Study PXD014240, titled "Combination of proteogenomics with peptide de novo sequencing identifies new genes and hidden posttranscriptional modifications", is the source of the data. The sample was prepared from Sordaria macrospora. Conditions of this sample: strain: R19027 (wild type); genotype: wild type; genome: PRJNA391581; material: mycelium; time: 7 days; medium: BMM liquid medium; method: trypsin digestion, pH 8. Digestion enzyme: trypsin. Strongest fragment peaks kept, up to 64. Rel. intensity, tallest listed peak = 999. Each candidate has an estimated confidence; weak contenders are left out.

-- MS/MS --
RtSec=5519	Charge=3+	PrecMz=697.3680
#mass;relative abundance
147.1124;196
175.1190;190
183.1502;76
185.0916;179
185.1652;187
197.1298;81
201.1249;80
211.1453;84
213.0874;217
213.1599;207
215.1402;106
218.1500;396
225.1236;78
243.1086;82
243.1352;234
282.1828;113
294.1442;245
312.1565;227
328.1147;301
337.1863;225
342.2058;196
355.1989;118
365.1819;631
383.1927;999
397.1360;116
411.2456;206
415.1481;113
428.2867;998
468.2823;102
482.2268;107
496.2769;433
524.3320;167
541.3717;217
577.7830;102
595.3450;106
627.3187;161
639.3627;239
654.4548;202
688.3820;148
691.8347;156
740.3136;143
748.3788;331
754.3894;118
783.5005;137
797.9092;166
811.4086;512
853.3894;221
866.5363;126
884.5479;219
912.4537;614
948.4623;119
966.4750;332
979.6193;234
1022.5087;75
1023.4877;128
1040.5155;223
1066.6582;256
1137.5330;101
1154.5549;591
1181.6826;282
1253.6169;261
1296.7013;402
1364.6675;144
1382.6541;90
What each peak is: 383.1927: b4, 365.1819: b4-18, 912.4537: y8, 1154.5549: y10, 811.4086: y7, 496.2769: b5, 748.3788: y13^2+, 1253.6169: y11, 294.1442: b3-18, 639.3627: y5, 243.1352: LE internal, 312.1565: b3, 1040.5155: y9, 213.1599: LV internal, 411.2456: y3, 175.1190: y1, 185.1652: LV-28 internal, 524.3320: y4, 797.9092: y14^2+, 627.3187: y11^2+, 691.8347: y12^2+, 1364.6675: y12-18, 1023.4877: y9-17, 754.3894: y6, 355.1989: a4, 215.1402: LE-28 internal, 595.3450: b6, 468.2823: a5, 577.7830: y10^2+, 1137.5330: y10-17, 1382.6541: y12, 243.1086: NQ internal, 197.1298: a2, 201.1249: LS internal, 225.1236: b2, 1022.5087: y9-18
Proposed sequence: [Gln->pyro-Glu]-QLSALVLEVNQTGDDIVHR 0.99
Theoretical neutral mass: 2089.0804 Da; Share of listed intensity explained: 57%; Bond coverage: 16 of 18; Neutral mass: 2089.082 Da; Order not fixed by the main ion series: Q1-L2, V17-H18